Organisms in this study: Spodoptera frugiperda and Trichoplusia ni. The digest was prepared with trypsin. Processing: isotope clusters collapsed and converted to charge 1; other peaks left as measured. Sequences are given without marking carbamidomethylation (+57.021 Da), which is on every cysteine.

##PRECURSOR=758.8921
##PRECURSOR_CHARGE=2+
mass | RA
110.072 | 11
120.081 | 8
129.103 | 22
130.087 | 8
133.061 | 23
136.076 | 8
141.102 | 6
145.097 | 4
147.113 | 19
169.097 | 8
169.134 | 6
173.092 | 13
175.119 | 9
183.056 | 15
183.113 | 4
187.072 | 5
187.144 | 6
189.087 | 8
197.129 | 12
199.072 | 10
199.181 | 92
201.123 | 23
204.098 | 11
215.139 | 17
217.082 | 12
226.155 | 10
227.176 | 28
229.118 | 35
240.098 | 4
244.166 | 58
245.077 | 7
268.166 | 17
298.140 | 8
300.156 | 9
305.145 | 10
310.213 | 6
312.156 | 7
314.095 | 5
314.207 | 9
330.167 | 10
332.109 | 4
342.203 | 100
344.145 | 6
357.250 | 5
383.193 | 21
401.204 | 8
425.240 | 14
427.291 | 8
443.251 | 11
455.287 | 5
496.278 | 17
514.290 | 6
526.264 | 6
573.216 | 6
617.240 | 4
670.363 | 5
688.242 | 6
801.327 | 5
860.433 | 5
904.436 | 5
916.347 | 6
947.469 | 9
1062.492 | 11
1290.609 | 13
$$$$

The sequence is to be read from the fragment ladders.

A neutral mass of 1515.770 Da follows from the precursor at m/z 758.8921 with charge 2+.

Reading from the C-terminal end, the y series starts at water plus a proton (19.018):
y1 147.113: +128.095 = K
y2 244.166: +97.053 = P
y3 357.250: +113.084 = L/I
y ion 860.433: +503.183 = unidentified residues
y ion 947.469: +87.036 = S
y ion 1062.492: +115.023 = D
y ion 1290.609: +228.117 = possibly D + L/I, or E + V (order not shown)
From the end of the y ladder to the whole peptide (MH+): 226.17 = a gap consistent with L/I + L/I

Reading from the N-terminal end, the b series starts at a proton (1.007):
b2 227.176: +226.169 = a gap consistent with L/I + L/I
b3 342.203: +115.027 = D
b4 455.287: +113.084 = L/I

These singly charged ions give only part of the sequence: [gap 226.169]DLDS[gap 503.183]LPK. Mass does not tell L from I, so L stands for either.

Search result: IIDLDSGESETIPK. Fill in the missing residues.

The gap of 226.169 is II, calculated 226.168.
The gap of 503.183 is GESET, calculated 503.186.
Whole peptide: calculated 1515.767 Da, measured 1515.770.

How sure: 99%
Annotation:
- 147.113: y1
- 244.166: y2
- 357.250: y3
- 860.433: y8
- 947.469: y9
- 1062.492: y10
- 1290.609: y12
- 227.176: b2
- 342.203: b3
- 455.287: b4
- 129.103: y1-H2O
- 130.087: y1-NH3
- 226.155: y2-H2O
- 199.181: a2
- 314.207: a3
- 427.291: a4
- 187.072: int(GE)
- 187.144: int(TI-CO)
- 189.087: int(ES-CO)
- 197.129: int(TI-H2O)
- 199.072: int(ES-H2O)
- 201.123: int(ID-CO)
- 215.139: int(TI)
- 217.082: int(ES)
- 229.118: int(ID)
- 344.145: int(DLD)